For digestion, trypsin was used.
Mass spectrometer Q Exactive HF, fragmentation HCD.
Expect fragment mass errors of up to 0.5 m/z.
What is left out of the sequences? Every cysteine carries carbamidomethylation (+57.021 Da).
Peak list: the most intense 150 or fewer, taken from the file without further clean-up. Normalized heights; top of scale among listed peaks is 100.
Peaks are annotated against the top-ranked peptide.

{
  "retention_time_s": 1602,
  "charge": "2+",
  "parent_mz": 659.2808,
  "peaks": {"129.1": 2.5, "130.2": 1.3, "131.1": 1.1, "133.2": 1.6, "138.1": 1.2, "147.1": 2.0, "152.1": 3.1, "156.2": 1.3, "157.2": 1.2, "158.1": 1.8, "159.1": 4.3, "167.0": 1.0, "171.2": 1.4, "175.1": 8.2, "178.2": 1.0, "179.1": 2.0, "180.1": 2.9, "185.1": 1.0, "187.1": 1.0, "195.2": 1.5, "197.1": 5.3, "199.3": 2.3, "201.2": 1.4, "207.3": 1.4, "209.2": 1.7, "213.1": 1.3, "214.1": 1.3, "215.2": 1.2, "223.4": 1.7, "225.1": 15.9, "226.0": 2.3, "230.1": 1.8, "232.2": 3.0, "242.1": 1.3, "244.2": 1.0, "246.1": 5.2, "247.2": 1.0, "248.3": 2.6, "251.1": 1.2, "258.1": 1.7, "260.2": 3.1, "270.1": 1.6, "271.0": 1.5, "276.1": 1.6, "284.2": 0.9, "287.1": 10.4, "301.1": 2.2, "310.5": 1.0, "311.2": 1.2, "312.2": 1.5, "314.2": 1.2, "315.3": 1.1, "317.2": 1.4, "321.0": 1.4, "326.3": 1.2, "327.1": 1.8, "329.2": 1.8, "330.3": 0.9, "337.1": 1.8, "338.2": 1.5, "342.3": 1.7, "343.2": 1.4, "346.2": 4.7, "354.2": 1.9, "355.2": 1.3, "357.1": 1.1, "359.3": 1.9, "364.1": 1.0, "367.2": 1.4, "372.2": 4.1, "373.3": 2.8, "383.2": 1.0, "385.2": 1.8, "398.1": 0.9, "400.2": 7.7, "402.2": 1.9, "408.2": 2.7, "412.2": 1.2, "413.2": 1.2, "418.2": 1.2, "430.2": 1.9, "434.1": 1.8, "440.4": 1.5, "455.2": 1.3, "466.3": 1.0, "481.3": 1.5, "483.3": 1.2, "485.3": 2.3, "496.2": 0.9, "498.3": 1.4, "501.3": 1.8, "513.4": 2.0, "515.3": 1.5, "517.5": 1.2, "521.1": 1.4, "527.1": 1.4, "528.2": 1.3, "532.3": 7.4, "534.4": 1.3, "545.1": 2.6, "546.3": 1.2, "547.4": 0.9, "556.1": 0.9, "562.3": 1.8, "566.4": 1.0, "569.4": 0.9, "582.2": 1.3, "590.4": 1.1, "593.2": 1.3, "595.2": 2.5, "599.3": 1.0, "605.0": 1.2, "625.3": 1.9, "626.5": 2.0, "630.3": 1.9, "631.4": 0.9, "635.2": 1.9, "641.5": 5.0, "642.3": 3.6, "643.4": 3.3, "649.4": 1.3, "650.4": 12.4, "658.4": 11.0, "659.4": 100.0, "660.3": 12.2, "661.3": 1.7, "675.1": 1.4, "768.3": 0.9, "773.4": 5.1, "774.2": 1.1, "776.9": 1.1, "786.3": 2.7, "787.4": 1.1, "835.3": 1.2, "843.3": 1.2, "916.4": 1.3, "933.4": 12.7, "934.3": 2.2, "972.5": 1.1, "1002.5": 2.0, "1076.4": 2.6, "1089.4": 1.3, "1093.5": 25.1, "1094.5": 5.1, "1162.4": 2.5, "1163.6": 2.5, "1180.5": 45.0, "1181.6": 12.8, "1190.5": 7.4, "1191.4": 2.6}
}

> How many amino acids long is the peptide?
Residues: 10.

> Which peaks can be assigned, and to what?
y1 +R (175.1), y2 +G (232.2), y3 +N (346.2), y4 +W (532.3), y6 +LQ (773.4), y7 +C (933.4), y8 +C (1093.5), y9 +S (1180.5), b2 +HS (225.1), b3 +C (385.2), b4 +C (545.1), b6 +LQ (786.3), b7 +W (972.5), y1-NH3 (158.1), y3-NH3 (329.2), y4-NH3 (515.3), y7-NH3 (916.4), b3-H2O (367.2), b6-H2O (768.3), a2 (197.1), a3 (357.1), p-H2O(2+) (650.4), imm(W) (159.1), b4+i (546.3), b6+i (787.4), y7+i (934.3), y8+i (1094.5), y9+i (1181.6)

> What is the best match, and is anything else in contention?
1. HSCCLQWNGR: 99%